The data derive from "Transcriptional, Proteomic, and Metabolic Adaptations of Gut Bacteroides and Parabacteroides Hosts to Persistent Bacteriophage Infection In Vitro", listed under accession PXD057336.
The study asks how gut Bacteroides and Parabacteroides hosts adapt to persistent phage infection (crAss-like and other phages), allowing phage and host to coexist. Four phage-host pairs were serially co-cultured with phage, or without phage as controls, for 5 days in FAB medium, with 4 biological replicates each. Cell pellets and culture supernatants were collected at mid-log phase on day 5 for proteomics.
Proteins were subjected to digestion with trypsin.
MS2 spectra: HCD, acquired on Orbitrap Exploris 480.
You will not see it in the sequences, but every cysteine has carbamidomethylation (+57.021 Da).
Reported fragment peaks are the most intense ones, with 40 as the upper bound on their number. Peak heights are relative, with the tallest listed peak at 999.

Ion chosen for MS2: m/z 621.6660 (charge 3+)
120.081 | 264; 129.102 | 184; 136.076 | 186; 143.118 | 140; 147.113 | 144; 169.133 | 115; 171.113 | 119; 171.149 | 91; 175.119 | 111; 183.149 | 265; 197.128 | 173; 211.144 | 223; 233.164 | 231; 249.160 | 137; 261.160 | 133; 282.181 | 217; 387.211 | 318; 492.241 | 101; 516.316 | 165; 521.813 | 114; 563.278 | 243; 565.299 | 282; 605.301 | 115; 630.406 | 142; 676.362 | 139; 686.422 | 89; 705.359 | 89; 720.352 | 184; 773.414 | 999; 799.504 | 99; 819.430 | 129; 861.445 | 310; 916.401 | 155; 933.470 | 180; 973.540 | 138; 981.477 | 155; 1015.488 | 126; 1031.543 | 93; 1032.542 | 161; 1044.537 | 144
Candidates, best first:
* YLDSGIAVASLPLATTDR: fairly high, 90%
Monoisotopic mass: 1861.9785 Da
Precursor mass error: -1.3 ppm
Matched intensity: 37%
Backbone bonds with an ion: 7 of 17
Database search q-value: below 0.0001
Protein: Single-stranded DNA-binding protein (ssb, A0A415A0G3)
Species: Bacteroides intestinalis
Peak annotations: 136.08 Y immonium, 175.12 y1, 249.16 a2, 282.18 internal-PLA, 387.21 y7^2+, 492.24 y4, 563.28 y5, 676.36 y6, 720.35 b7, 773.41 y7, 819.43 b8